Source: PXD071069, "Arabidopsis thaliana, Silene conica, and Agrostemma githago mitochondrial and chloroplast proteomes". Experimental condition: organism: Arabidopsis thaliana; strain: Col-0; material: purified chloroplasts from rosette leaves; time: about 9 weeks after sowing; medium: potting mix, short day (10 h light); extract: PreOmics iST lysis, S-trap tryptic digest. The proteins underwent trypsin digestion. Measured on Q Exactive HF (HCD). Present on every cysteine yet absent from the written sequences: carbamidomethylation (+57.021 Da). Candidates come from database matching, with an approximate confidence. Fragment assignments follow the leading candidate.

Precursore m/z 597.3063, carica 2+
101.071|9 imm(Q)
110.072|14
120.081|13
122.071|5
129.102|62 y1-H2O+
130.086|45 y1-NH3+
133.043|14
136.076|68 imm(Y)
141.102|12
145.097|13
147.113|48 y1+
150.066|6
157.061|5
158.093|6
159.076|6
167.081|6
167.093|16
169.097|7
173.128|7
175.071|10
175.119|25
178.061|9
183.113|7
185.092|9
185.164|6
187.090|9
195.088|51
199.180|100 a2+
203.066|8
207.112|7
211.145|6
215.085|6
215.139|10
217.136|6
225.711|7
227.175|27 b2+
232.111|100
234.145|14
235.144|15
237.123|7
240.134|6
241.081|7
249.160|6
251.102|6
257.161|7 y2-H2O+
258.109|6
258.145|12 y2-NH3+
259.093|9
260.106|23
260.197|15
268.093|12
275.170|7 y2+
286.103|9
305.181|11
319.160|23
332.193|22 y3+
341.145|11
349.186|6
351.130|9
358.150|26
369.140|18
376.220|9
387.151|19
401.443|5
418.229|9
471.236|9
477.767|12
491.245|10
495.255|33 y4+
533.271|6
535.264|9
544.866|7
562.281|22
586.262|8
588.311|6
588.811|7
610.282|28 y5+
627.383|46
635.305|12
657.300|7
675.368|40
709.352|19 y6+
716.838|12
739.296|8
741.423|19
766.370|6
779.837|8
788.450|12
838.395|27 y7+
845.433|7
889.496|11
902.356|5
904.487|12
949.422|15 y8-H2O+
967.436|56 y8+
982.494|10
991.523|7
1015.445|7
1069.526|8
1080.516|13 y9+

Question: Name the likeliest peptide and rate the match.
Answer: LLEEVDYGQK (99%)

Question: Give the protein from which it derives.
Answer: CDK5RAP1-like protein (At4g36390, Q8H0V1, Arabidopsis thaliana), residues 252 to 261 (other genes whose proteins hold it: 1).

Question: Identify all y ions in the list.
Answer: y1, y2, y3, y4, y5, y6, y7, y8 and y9.